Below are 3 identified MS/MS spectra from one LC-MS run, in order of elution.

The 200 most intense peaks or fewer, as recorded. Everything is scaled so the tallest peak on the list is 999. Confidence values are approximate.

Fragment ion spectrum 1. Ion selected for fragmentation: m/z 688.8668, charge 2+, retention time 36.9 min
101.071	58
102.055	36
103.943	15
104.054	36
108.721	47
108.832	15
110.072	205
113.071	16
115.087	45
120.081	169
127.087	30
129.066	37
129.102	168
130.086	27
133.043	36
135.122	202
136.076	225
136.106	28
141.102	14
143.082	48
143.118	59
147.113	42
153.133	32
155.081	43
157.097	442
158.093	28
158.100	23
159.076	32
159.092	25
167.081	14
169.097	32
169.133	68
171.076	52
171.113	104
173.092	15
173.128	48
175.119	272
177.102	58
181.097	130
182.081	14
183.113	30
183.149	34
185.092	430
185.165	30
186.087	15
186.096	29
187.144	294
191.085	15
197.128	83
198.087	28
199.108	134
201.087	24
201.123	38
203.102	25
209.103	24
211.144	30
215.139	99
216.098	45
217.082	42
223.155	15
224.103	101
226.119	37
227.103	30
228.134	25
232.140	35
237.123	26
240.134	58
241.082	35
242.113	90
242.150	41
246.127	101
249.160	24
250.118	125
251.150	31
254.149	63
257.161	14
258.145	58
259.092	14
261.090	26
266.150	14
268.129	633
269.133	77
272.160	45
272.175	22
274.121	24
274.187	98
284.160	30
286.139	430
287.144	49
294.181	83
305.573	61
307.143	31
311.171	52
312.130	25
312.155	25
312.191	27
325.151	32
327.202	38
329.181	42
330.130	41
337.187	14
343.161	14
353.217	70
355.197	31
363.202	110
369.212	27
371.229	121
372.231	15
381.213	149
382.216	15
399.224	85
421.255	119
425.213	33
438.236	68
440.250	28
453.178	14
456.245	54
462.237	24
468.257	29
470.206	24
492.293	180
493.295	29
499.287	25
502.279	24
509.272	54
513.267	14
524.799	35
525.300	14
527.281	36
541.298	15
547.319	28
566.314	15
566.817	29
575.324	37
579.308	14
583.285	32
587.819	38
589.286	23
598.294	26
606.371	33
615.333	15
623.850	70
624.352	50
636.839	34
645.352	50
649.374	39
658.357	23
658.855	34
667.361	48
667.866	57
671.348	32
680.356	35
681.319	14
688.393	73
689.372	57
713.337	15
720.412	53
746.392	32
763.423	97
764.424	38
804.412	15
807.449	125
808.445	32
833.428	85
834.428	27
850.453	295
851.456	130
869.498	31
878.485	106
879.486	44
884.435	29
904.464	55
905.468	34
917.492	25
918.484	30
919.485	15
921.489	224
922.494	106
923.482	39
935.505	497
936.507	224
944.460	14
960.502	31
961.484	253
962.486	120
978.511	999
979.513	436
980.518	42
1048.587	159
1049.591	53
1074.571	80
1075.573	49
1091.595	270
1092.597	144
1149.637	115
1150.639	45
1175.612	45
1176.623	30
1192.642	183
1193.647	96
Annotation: y1 (175.119) | y2 (274.187) | y3 (421.255) | y4 (492.293) | y5 (649.374) | y6 (763.423) | y7 (850.453) | y8 (921.489) | y9 (978.511) | y10 (1091.595) | y11 (1192.642) | y12++ (645.352) | b2 (185.092) | b3 (286.139) | b4 (399.224) | b5 (456.245) | b6 (527.281) | y1-NH3 (158.093) | y2-NH3 (257.161) | y6-NH3 (746.392) | y7-NH3 (833.428) | y8-NH3 (904.464) | y9-H2O (960.502) | y9-NH3 (961.484) | y10-NH3 (1074.571) | y11-NH3 (1175.612) | y11-H2O++ (587.819) | y12-NH3++ (636.839) | b2-H2O (167.081) | b3-H2O (268.129) | b4-H2O (381.213) | b5-H2O (438.236) | b6-H2O (509.272) | a2 (157.097) | a3 (258.145) | a4 (371.229) | a6 (499.287) | p-NH3++ (680.356) | int(GA-CO) (101.071) | int(GA) (129.066) | int(LG-CO) (143.118) | int(AS) (159.076) | int(LG) (171.113) | int(PT-H2O) (181.097) | int(TL-CO) (187.144) | int(TL-H2O) (197.128) | int(GAS-H2O) (198.087) | int(PT) (199.108) | int(TL) (215.139) | int(GAS) (216.098) | int(LGA) (242.150) | int(TLG-H2O) (254.149) | int(TLG) (272.160) | int(PTL-H2O) (294.181) | int(PTL) (312.191) | int(LGAS) (329.181) | int(PTLG) (369.212) | int(PTLGA) (440.250) | immonium F (120.081) | a2 isotope (158.100) | b2 isotope (186.096) | b3-H2O isotope (269.133) | b3 isotope (287.144) | a4 isotope (372.231) | b4-H2O isotope (382.216) | y4 isotope (493.295) | y6 isotope (764.424) | y7-NH3 isotope (834.428) | y7 isotope (851.456) | y8-NH3 isotope (905.468) | y8 isotope (922.494) | y9-NH3 isotope (962.486) | y9 isotope (979.513) | y9 2nd isotope (980.518) | y10-NH3 isotope (1075.573) | y10 isotope (1092.597) | y11-NH3 isotope (1176.623) | y11 isotope (1193.647)
Suggested sequence: SPTLGASNR[Deamidated]AFVR
ID confidence: fairly high, 90%
Calculated mass: 1375.7208 Da
Precursor error: -1.3 ppm
Bond coverage: 12 of 12
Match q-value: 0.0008
From protein: Myeloperoxidase (Mpo, P11247)
Precursor neutral mass: 1375.719 Da

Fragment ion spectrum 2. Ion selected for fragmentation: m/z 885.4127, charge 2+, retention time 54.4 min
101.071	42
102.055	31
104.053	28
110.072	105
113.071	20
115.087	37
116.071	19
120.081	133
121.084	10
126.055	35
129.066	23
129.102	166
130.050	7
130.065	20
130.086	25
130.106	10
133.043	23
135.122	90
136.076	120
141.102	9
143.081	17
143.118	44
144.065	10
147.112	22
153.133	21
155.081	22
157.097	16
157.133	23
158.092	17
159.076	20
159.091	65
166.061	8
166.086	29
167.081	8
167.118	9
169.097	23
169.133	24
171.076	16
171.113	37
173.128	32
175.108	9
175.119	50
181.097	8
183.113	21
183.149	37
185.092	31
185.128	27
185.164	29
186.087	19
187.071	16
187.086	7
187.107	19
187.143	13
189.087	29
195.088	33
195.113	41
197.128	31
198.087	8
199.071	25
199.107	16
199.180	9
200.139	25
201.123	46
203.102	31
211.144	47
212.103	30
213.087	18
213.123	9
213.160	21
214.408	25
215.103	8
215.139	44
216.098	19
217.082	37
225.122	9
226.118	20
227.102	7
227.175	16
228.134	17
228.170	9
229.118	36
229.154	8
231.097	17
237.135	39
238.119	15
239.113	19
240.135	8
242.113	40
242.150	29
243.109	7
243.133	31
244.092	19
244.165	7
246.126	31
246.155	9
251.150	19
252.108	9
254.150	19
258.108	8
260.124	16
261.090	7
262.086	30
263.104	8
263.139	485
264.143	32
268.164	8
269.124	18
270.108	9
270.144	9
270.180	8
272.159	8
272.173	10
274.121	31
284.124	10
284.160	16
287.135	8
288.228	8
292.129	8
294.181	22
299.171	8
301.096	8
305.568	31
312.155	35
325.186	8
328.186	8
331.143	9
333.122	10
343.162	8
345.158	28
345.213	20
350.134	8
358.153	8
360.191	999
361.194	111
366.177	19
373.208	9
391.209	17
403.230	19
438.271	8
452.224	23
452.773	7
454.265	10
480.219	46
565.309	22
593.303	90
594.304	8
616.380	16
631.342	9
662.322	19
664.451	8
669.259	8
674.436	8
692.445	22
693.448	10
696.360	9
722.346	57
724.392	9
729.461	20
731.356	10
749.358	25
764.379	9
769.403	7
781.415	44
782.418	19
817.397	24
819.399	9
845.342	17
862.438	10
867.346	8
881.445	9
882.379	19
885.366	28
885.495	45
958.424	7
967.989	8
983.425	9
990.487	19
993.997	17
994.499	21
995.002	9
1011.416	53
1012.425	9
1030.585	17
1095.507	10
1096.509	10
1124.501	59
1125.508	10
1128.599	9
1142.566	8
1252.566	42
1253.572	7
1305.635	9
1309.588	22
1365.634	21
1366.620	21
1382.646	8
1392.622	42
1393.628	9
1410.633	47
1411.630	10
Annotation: y1 (166.086) | y2 (263.139) | y3 (360.191) | b2 (129.066) | b3 (244.092) | b4 (343.162) | b5 (480.219) | b6 (593.303) | b7 (722.346) | b8 (882.379) | b9 (1011.416) | b10 (1124.501) | b11 (1252.566) | b12 (1309.588) | b13 (1410.633) | b13-H2O (1392.622) | a2 (101.071) | a3 (216.098) | a5 (452.224) | a6 (565.309) | a9 (983.425) | a10 (1096.509) | int(QG-CO) (158.092) | int(GT) (159.076) | int(PP-CO) (167.118) | int(TP-CO) (171.113) | int(TP-H2O) (181.097) | int(QG) (186.087) | int(AD) (187.071) | int(DV-CO) (187.107) | int(PP) (195.113) | int(TP) (199.107) | int(DV) (215.103) | int(LE-CO) (215.139) | int(LE-H2O) (225.122) | int(VH) (237.135) | int(LQ) (242.150) | int(LE) (243.133) | int(HL) (251.150) | int(QGT-H2O) (269.124) | int(QGT) (287.135) | int(LQG) (299.171) | immonium E (102.055) | immonium H (110.072) | immonium F (120.081) | immonium C(cam) (133.043) | immonium F isotope (121.084) | y2 isotope (264.143) | y3 isotope (361.194) | b6 isotope (594.304) | b9 isotope (1012.425) | b10 isotope (1125.508) | b11 isotope (1253.572) | b13-H2O isotope (1393.628) | b13 isotope (1411.630)
Suggested sequence: GADVHLEC[Carbamidomethyl]ELQGTPPF
ID confidence: high, 99%
Calculated mass: 1768.8090 Da
Precursor error: +1.0 ppm
Bond coverage: 14 of 15
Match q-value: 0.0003
From protein: Titin (Ttn, A2ASS6)
Precursor neutral mass: 1768.811 Da

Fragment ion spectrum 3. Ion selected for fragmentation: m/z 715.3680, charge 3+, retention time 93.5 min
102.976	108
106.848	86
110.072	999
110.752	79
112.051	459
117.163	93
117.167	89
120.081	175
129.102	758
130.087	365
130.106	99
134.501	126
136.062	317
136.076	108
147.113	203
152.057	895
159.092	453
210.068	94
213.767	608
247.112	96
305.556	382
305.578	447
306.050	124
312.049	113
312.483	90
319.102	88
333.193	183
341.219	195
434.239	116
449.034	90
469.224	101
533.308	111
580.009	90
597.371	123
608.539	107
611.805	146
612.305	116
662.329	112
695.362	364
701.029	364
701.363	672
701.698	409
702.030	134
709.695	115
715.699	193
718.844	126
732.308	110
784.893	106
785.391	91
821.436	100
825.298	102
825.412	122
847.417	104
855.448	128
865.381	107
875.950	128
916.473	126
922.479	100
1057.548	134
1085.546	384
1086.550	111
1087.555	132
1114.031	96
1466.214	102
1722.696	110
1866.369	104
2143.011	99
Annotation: y1 (147.113) | y2 (333.193) | y3 (434.239) | y4 (533.308) | b5 (597.371) | b7 (855.448) | b9 (1085.546) | b10++ (611.805) | b11++ (662.329) | y1-H2O (129.102) | y1-NH3 (130.087) | b12-H2O++ (718.844) | a9 (1057.548) | immonium H (110.072) | immonium W (159.092) | y1-H2O isotope (130.106) | b10++ isotope (612.305) | b9 isotope (1086.550) | b9 2nd isotope (1087.555)
Suggested sequence: ILRVDEETEHTMRVTWK isolated at M+1
ID confidence: high, 99%
Calculated mass: 2142.0892 Da
Bond coverage: 9 of 16
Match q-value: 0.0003
From protein: Collagen alpha-1(XII) chain (Col12a1, Q60847)
Precursor neutral mass: 2143.082 Da (M+1 peak)

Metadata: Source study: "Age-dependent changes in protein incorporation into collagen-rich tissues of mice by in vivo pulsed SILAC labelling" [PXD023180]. Derived from Mus musculus. Proteolysis: trypsin. Precursors were fragmented using HCD.